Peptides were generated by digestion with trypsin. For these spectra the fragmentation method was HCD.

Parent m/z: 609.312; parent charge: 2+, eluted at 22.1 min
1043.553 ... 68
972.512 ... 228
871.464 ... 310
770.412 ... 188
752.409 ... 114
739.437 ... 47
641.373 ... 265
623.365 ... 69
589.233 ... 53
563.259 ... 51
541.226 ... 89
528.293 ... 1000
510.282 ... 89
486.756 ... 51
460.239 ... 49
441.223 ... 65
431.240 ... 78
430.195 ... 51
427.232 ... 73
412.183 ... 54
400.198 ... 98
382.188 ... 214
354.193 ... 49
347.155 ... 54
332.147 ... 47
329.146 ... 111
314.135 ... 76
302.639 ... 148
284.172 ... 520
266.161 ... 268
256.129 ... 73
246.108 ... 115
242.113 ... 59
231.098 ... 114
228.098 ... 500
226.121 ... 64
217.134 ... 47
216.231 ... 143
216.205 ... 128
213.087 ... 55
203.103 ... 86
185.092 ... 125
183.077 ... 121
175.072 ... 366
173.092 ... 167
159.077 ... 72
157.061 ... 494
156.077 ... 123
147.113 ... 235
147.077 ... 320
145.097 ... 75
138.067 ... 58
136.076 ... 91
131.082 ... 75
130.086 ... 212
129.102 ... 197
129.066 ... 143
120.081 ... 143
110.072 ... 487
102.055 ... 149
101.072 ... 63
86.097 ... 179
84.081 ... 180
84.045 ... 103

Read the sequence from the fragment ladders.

Neutral precursor mass: 1216.609 Da, from m/z 609.312 at charge 2+.

y ladder, read from the C-terminal end, beginning with water plus a proton (19.018):
y1 147.113: +128.095 = K
y2 284.172: +137.059 = H
y3 431.240: +147.068 = F
y4 528.293: +97.053 = P
y5 641.373: +113.080 = L/I
y6 770.412: +129.039 = E
y7 871.464: +101.052 = T
y8 972.512: +101.048 = T
y9 1043.553: +71.041 = A
MH+ - last y ion: 174.06 = maybe S + S

The b-ion series, read from the N-terminus, with a start of 1.007 (one proton):
b2 175.072: +174.065 = maybe S + S
b3 246.108: +71.036 = A
b4 347.155: +101.047 = T

Putting the steps together: [gap 174.065]ATTELPFHK. This is not a full sequence. Mass does not tell L from I, so L stands for either.

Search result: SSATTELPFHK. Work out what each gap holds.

SS weighs 174.064, for the gap of 174.065.
Its calculated mass is 1216.609 Da, and the precursor gives 1216.609.

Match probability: 0.99
Annotation:
147.11,y1
284.17,y2
431.24,y3
528.29,y4
641.37,y5
770.41,y6
871.46,y7
972.51,y8
486.76,y8^2
1043.55,y9
175.07,b2
246.11,b3
347.16,b4
129.10,y1-18
130.09,y1-17
266.16,y2-18
510.28,y4-18
752.41,y6-18
427.23,y7-18^2
157.06,b2-18
228.10,b3-18
329.15,b4-18
430.20,b5-18
147.08,a2
131.08,int. SA-28
145.10,int. AT-28
159.08,int. SA
173.09,int. AT
185.09,int. TT-18
203.10,int. TT
213.09,int. TE-18
231.10,int. TE
314.14,int. TTE-18
332.15,int. TTE
382.19,int. PFH
84.05,immonium E-18
84.08,immonium K-17
86.10,immonium L/I
102.06,immonium E
110.07,immonium H
120.08,immonium F